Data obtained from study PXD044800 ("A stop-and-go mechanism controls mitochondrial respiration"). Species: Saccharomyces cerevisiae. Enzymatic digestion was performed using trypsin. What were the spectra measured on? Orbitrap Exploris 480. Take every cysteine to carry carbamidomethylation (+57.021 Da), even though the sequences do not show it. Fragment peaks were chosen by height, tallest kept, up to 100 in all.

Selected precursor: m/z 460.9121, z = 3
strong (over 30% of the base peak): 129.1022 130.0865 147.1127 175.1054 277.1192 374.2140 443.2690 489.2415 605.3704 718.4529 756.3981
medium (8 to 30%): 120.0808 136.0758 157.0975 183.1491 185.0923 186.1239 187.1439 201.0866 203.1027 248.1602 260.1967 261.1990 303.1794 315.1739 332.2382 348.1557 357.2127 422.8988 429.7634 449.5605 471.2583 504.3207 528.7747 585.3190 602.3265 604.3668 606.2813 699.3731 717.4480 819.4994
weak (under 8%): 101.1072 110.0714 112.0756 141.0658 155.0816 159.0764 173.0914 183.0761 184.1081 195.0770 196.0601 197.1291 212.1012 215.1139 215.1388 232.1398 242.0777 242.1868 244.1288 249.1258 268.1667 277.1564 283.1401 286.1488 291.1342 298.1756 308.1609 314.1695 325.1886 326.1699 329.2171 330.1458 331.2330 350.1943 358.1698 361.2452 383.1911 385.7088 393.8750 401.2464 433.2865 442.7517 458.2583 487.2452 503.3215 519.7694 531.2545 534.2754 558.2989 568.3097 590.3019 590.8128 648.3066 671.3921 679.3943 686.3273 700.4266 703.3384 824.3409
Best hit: NPIDGKGPIDAAGR 99%
Modified residues: none
Explained intensity: 27%
Cleavages seen: 12 of 13
Species: Saccharomyces cerevisiae
Measured neutral mass: 1379.714 Da
Specificity: one end was not made by the enzyme
Residues the ladder does not order: G13-R14
Fragment ions: y8 at 756.40, y5 at 489.24, y4 at 374.21, y11^2+ at 528.77, y7 at 699.37, y3 at 303.18, y12^2+ at 585.32, y10^2+ at 471.26, y6 at 602.33, y13^3+ at 422.90, a2 at 184.11, y2 at 232.14, b3-NH3 at 308.16, b2-NH3 at 195.08, int(PID) at 326.17, y9^2+ at 442.75, int(GPI) at 268.17, y11-H2O^2+ at 519.77, int(PIDGKG) at 568.31, y7^2+ at 350.19, b3 at 325.19, y3-NH3 at 286.15, int(DGKG) at 358.17, int(PIDG) at 383.19, imm. K at 101.11, b2 at 212.10, y2-NH3 at 215.11